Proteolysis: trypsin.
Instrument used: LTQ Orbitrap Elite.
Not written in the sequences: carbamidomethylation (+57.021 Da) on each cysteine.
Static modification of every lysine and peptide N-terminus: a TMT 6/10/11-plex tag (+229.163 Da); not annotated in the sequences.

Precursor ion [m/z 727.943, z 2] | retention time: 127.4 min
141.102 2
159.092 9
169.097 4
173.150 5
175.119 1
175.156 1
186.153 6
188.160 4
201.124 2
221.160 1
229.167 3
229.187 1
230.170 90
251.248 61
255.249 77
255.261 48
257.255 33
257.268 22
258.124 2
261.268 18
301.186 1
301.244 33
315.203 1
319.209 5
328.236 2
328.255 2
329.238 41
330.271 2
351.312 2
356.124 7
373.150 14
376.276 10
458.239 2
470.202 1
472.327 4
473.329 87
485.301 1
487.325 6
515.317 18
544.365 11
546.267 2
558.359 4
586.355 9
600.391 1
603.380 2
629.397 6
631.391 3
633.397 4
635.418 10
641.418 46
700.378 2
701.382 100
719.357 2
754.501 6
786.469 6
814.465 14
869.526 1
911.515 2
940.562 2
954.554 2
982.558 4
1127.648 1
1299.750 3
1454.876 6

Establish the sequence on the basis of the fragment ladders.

Precursor record: m/z 727.943 | charge 2+ | neutral mass 1453.871 Da.

The y series is read from the C-terminus and starts from water plus a proton (19.018):
y1 376.276: +357.258 = K(+229.16)
y2 473.329: +97.053 = P
y3 544.365: +71.036 = A
y4 641.418: +97.053 = P
y5 754.501: +113.083 = L/I
y6 869.526: +115.025 = D
y7 940.562: +71.036 = A
Beyond the last y ion, up to the whole peptide (MH+): 514.32 = tentatively E + R, or V + W, after taking off the terminal +229.16, order unknown

b ions read from the N-terminal end; the starting point is a proton (1.007):
b1 329.238: +328.231 = V with the terminal +229.16
b2 515.317: +186.079 = W
b3 586.355: +71.038 = A
b4 701.382: +115.027 = D
b5 814.465: +113.083 = L/I
b6 911.515: +97.050 = P
b7 982.558: +71.043 = A
Gap between the last b ion and the whole peptide (MH+, less water): 454.31 = tentatively K(+229.16) + P, order unknown

Answer: the peptide is VWADIPAPK, with calculated mass 1453.870 Da. The steps do not tell L from I, so the letters chosen there are not shown by the ladders.

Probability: 99%
Fragment annotation:
701.382  b4
230.170  whole tag
473.329  y2
641.418  y4
329.238  b1
301.244  a1
515.317  b2
814.465  b5
373.150  int(WAD)
544.365  y3
376.276  y1
159.092  W immonium
586.355  b3
754.501  y5
786.469  a5
487.325  a2
1454.876  precursor
982.558  b7
169.097  int(PA)
558.359  a3
258.124  int(WA)
141.102  int(PA-CO)
911.515  b6
940.562  y7
954.554  a7
869.526  y6